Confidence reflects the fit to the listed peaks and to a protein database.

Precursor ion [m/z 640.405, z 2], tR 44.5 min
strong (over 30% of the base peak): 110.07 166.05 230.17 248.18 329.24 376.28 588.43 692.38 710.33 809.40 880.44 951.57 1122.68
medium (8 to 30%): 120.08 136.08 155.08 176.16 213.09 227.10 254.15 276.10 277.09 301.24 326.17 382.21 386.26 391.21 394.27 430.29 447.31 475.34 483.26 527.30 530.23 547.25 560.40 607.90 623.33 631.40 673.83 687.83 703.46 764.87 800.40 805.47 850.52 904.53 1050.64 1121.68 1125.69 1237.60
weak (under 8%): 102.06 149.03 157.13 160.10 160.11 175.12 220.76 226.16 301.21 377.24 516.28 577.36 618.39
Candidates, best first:
1) (+229.16)-VTFDIVK(+229.16) [confident]
Modifications: a TMT 6/10/11-plex tag on the N-terminus and a TMT 6/10/11-plex tag on K7 | Elemental formula: C55[13C]8H104N10[15N]2O15 | Theoretical neutral mass: 1278.7953 Da | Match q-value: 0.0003 | Protein: Uncharacterized protein (E8L03_20215, A0ABX6NLU4) | Position in protein: 422-428
Ion assignments:
120.08	imm(F)
230.17	tag ion
301.24	a1
329.24	b1
376.28	y1
430.29	b2
475.34	y2
577.36	b3
588.43	y3
631.40	precursor-H2O++
692.38	b4
703.46	y4
805.47	b5
850.52	y5
904.53	b6
951.57	y6

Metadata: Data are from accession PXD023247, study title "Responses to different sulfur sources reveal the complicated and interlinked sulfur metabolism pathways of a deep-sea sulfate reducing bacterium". Organism: Oceanidesulfovibrio marinus. Recorded for this sample: run type: fraction series; strain: CS1; material: cells. Digestion: trypsin. How were the spectra acquired? On Q Exactive Plus, using HCD.